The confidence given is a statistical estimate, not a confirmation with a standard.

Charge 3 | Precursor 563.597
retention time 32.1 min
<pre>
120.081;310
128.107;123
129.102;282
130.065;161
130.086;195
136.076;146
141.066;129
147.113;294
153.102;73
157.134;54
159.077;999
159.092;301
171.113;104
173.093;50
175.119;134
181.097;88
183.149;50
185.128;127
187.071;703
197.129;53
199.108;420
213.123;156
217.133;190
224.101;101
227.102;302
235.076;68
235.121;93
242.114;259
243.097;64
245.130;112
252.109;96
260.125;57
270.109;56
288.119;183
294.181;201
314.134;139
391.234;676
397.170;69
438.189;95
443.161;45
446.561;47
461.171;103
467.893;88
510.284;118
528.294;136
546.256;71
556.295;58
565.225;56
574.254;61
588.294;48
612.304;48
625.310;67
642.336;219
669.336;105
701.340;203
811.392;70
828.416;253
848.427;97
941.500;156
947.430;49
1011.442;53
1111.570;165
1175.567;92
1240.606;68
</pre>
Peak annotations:
immonium F 120.081
y1-H2O 129.102
y1-NH3 130.086
y1 147.113
a2 159.077
immonium W 159.092
internal TP-CO 171.113
internal AT 173.093
internal TP-H2O 181.097
b2 187.071
internal TP 199.108
internal PF-CO 217.133
internal PE 227.102
internal SM(ox) 235.076
internal HP 235.121
internal PF 245.130
internal NH 252.109
a3 260.125
b3-H2O 270.109
b3 288.119
y2 294.181
internal PES 314.134
y3 391.234
internal WNH 438.189
internal PESM(ox) 461.171
y11^3 467.893
y4-H2O 510.284
y4 528.294
internal PESM(ox)L 574.254
y5-NH3 625.310
y5 642.336
y11-CH4SO^2 669.336
y11^2 701.340
y6-NH3 811.392
y6 828.416
y7 941.500
y9-CH4SO 1111.570
y9 1175.567
y10-CH4SO 1240.606
Likeliest peptide: DATPESM(ox)LWNHPFK (99%)
Formula: C76H109N19O23S | Share of listed intensity explained: 78% | Bond coverage: 10 of 13

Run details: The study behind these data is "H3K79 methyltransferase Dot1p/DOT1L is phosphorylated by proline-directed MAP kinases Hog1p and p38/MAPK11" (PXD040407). The material is from Saccharomyces cerevisiae. Recorded for this sample: material: purified Dot1p protein (gel band). Digestion: trypsin. The data come from Q Exactive HF.